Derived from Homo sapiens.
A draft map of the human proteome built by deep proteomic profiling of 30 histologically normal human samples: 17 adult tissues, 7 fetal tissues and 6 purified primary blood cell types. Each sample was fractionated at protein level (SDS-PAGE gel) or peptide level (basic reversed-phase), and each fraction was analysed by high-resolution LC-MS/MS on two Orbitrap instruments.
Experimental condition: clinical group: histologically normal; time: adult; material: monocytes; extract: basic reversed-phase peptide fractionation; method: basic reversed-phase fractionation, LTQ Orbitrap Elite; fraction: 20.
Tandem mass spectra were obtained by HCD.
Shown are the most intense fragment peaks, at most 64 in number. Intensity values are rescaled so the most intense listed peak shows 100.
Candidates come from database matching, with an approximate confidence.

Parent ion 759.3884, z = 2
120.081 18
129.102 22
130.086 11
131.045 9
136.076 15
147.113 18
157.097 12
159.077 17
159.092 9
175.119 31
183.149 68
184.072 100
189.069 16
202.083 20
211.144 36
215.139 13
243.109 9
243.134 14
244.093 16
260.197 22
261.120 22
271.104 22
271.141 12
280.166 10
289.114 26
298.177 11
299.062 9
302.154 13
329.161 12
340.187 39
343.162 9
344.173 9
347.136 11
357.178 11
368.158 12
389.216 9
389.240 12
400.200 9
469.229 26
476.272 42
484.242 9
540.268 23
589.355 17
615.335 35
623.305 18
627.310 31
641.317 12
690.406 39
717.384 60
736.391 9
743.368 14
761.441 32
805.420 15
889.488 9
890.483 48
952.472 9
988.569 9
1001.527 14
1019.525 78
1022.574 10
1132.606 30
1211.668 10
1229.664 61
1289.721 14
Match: [+43.0058]-SASPLEEATLSELK
Reliability: 99%
Close rivals: none
Elemental formula: C64H108N16O26
Calculated monoisotopic mass: 1516.7621 Da
Bonds covered: 13 of 13
Source protein: ATP synthase peripheral stalk subunit OSCP, mitochondrial (ATP5PO, P48047)
Protein positions: 145-158
Taxon: Homo sapiens
Precursor neutral mass: 1516.762 Da
Peak identities:
129.102,y1-H2O
130.086,y1-NH3
131.045,b1
147.113,y1
159.077,AS internal
183.149,PL-CO internal
184.072,b2-H2O
202.083,b2
211.144,PL internal
215.139,TL internal
243.134,LE internal
260.197,y2
261.120,a3
271.104,b3-H2O
280.166,SPL-H2O internal
289.114,b3
298.177,SPL internal
340.187,PLE internal
368.158,b4-H2O
389.240,y3
469.229,PLEE internal
476.272,y4
540.268,PLEEA internal
589.355,y5
615.335,y11²⁺
641.317,PLEEAT internal
690.406,y6
761.441,y7
890.483,y8
1019.525,y9
1132.606,y10
1229.664,y11